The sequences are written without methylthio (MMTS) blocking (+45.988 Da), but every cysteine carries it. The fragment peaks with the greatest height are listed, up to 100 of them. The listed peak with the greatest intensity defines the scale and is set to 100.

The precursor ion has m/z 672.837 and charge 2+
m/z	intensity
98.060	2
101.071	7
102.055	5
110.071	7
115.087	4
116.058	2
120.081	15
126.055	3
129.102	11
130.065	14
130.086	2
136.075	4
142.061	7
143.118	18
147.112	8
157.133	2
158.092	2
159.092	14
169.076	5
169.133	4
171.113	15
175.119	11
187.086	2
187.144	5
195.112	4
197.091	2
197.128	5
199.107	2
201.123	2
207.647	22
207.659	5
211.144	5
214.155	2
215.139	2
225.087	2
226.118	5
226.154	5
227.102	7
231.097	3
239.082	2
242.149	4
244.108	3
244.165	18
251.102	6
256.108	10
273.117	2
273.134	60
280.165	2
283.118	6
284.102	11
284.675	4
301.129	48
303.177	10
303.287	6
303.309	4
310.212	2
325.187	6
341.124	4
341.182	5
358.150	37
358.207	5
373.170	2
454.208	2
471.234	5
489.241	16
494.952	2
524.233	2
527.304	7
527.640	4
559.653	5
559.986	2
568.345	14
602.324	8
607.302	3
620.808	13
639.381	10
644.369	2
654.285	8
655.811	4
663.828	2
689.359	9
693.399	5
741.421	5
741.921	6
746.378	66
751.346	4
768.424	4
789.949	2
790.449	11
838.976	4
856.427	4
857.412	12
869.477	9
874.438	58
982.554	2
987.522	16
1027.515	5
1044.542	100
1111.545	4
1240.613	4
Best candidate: NWGLQGSLGEQR 0.99
PTMs: none; Formula: C57H89N19O19; Calculated mass: 1343.6582 Da; Cleavages seen: 9 of 11; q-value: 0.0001; Protein match: Ccdc49 protein (Cwc25, Q05CS1); Protein positions: 237-248; Species: Mus musculus
Fragment assignments:
- 101.071: imm Q
- 102.055: imm E
- 143.118: int GL-CO
- 158.092: y1-NH3
- 159.092: imm W
- 171.113: int GL
- 175.119: y1
- 201.123: int SL
- 214.155: int LQ-CO
- 242.149: int LQ
- 244.108: int WG
- 273.117: int QGS
- 273.134: a2
- 283.118: b2-H2O
- 284.102: b2-NH3
- 301.129: b2
- 303.177: y2
- 341.124: b3-NH3
- 358.150: b3
- 454.208: b4-NH3
- 471.234: b4
- 489.241: y4
- 602.324: y5
- 607.302: y11-NH3 2+
- 663.828: prec-H2O 2+
- 689.359: y6
- 746.378: y7
- 856.427: b8
- 857.412: y8-NH3
- 874.438: y8
- 987.522: y9
- 1027.515: y10-NH3
- 1044.542: y10

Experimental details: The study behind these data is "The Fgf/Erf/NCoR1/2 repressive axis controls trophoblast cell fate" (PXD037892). Biological source: Mus musculus. Sample conditions: strain: TSGFP trophoblast stem cell line; material: trophoblast stem cells; genotype: Tbl1x-3xFlag overexpression; treatment: PD0325901; dose: 3 µM; extract: anti-FLAG co-immunoprecipitation of nuclear extract, on-bead digest; method: Q Exactive HF. The protein sample was treated with trypsin for digestion. Ion dissociation was performed by HCD.